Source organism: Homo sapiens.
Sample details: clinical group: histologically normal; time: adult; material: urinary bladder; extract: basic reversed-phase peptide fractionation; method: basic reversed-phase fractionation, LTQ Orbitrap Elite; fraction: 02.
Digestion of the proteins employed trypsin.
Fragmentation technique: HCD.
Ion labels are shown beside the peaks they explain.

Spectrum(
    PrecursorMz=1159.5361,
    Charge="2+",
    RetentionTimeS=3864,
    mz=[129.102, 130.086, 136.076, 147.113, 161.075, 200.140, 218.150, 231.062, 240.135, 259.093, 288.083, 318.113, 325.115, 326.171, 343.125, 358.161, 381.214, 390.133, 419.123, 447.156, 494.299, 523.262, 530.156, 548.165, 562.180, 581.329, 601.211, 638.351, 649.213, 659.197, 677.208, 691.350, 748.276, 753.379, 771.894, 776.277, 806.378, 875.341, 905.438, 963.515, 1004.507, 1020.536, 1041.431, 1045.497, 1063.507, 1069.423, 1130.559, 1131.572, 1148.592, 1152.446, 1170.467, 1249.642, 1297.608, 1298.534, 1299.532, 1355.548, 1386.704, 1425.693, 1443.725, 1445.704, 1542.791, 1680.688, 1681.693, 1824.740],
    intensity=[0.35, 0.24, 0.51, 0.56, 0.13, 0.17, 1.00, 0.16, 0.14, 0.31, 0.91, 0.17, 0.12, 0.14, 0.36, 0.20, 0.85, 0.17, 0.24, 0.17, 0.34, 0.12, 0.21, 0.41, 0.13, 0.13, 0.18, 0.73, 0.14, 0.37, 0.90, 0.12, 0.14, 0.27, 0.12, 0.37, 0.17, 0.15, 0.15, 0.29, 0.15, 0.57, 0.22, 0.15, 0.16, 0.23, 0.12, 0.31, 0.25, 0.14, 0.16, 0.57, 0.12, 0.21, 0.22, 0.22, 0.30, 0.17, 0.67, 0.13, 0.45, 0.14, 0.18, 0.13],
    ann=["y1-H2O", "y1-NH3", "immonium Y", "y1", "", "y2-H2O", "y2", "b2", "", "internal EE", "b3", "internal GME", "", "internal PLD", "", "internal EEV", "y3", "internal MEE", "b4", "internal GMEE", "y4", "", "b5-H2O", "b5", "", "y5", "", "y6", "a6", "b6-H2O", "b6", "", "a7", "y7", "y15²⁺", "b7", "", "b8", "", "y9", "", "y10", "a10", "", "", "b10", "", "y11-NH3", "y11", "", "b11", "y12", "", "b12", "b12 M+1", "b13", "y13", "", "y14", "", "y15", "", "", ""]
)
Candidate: DDGMEEVVGHTQGPLDGSLYAK (prob. 99%)
Calculated mass: 2317.0532 Da; Bond coverage: 19 of 21; From protein: Tensin-1 (TNS1, Q9HBL0); Observed mass: 2317.058 Da